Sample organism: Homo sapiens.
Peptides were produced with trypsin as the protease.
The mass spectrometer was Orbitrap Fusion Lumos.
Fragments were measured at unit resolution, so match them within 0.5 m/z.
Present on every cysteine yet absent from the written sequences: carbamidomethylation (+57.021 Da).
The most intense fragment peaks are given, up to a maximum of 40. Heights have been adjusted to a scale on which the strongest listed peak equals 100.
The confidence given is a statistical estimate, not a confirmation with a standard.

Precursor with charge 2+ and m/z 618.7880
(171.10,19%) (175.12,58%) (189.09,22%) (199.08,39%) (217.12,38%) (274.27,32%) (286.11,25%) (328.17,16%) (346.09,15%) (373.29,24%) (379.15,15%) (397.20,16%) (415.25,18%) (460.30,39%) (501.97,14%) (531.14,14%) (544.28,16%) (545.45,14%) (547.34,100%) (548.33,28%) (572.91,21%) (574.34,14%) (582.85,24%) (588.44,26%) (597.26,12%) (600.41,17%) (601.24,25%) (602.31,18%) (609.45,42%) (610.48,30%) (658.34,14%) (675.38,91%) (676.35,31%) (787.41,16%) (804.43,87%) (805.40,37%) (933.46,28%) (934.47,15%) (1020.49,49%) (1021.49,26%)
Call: [Acetyl]-SSESEKDKER, 99%
PTMs: acetylation on the N-terminus
Calculated mass: 1235.5630 Da
Precursor mass error: -1.2 ppm
Intensity explained: 66%
Bond coverage: 7 of 9
Protein's organism: Homo sapiens
Order taken from the database: S1-S2, D7-K8
Annotation: y1 = 175.12, a2 = 189.09, b2-18 = 199.08, b2 = 217.12, y2-18 = 286.11, b3-18 = 328.17, b3 = 346.09, y3-17 or b4-18 = 415.25, y8-18(2+) = 501.97, b5-18 = 544.28, y4 = 547.34, y4 13C = 548.33, precursor-18(2+) = 609.45, y5-17 = 658.34, y5 = 675.38, y5 13C = 676.35, y6-17 or b7-18 = 787.41, y6 = 804.43, b8 = 933.46, b8 13C = 934.47, y8 = 1020.49, y8 13C = 1021.49